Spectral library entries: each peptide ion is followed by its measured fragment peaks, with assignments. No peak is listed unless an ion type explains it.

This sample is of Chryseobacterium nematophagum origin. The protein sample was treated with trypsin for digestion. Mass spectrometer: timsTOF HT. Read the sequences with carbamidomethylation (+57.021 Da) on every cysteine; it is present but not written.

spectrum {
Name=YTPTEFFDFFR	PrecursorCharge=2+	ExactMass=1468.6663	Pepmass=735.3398
M/Z, int (%), Ion
469.261, 3, y3
554.764, 1, y8++
584.286, 5, y4
731.352, 10, y5
878.420, 15, y6
989.448, 1, y7-H2O
1007.463, 14, y7
1090.494, 2, y8-H2O
1108.512, 6, y8
1109.511, 7, y8 M+1
1187.549, 4, y9-H2O
1188.536, 1, y9-NH3
1205.565, 100, y9
1306.616, 7, y10
}
Assignment confidence: 99%